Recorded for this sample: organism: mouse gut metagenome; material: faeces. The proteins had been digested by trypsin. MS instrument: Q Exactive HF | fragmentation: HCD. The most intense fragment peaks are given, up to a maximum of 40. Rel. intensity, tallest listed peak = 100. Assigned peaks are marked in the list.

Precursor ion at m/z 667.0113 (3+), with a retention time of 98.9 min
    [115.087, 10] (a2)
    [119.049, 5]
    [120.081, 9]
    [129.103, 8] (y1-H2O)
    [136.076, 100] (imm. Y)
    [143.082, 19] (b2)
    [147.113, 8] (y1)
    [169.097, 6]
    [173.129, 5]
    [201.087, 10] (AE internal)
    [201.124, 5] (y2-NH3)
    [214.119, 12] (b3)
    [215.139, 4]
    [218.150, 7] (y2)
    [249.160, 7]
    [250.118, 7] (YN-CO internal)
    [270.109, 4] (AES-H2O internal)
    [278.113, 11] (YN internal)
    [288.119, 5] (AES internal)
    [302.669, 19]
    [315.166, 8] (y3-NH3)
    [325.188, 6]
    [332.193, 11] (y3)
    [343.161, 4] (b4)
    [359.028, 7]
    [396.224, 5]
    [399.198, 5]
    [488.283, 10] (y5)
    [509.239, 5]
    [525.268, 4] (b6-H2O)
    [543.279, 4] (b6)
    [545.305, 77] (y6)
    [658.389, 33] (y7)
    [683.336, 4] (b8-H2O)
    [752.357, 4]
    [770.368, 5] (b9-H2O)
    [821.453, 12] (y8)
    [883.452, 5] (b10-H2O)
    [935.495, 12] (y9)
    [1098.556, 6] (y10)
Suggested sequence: AAAESLGTSLYNYIGGVNAK (confident)
Modified residues: none
Molecular formula: C88H139N23O30
Precursor error: +3.1 ppm
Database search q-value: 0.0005